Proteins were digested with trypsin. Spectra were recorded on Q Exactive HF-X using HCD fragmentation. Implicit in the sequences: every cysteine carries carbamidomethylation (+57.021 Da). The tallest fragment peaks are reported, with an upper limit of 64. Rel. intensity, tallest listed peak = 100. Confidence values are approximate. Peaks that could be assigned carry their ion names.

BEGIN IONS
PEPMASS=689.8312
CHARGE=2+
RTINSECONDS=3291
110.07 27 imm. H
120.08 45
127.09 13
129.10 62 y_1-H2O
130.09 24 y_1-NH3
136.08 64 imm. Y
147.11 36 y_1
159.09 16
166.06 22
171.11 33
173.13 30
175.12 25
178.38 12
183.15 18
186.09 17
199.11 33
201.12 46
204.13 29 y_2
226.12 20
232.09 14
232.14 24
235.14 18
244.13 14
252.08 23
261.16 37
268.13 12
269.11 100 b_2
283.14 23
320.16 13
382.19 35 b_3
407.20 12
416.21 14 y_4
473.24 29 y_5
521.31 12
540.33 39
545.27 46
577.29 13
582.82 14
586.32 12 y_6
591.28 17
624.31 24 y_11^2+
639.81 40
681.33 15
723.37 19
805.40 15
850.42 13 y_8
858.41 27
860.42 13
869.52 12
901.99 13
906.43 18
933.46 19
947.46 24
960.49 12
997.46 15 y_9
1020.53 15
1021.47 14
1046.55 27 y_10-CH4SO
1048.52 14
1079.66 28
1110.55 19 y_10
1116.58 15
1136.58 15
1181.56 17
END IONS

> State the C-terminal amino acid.
Lysine (K)

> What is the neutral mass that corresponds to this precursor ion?
First m/z − 1.00728, then × 2: 1377.648 Da.

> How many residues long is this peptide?
Length: 12 residues.

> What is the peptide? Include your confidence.
MHLM(+15.99)YTLGPDGK - 99%
Looks chimeric with: YVGVIDGQTGEIK (2+, m/z 689.86): 320.16 b_3, 933.46 b_9, 960.49 y_9, 1116.58 y_11